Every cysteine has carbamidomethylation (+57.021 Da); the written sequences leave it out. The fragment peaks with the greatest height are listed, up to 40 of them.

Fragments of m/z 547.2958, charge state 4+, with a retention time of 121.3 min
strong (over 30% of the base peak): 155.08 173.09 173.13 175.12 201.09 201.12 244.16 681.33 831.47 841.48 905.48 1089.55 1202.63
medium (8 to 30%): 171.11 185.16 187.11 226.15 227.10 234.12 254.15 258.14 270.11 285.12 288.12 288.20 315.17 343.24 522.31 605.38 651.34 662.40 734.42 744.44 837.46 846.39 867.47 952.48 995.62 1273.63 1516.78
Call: AESLGLVNSIIHDAGHTQVPK (confidence 0.90)
Chemical formula: C95H156N28O31; Calculated monoisotopic mass: 2185.1491 Da; Mass error: +2.3 ppm; Backbone bonds with an ion: 9 of 20; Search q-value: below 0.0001; Protein match: peptidyl-tRNA hydrolase (G4VFP2); Taxon: Schistosoma mansoni; Neutral mass: 2185.154 Da
Annotated peaks:
m/z 244.16: y(2)
m/z 343.24: y(3)
m/z 837.46: y(8)
m/z 952.48: y(9)
m/z 1089.55: y(10)
m/z 1202.63: y(11)
m/z 1516.78: y(14)
m/z 201.09: b(2)
m/z 288.12: b(3)
m/z 226.15: y(2)-H2O
m/z 270.11: b(3)-H2O
m/z 173.09: a(2)
m/z 258.14: internal-SLG
m/z 315.17: internal-NSI

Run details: Sample from Schistosoma mansoni. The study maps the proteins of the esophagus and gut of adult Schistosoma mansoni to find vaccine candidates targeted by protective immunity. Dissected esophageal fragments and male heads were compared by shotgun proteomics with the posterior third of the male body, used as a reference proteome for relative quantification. Conditions of this sample: material: male posterior third (back end); time: adult, 45 days after mouse infection; sex: male. The digestion used trypsin.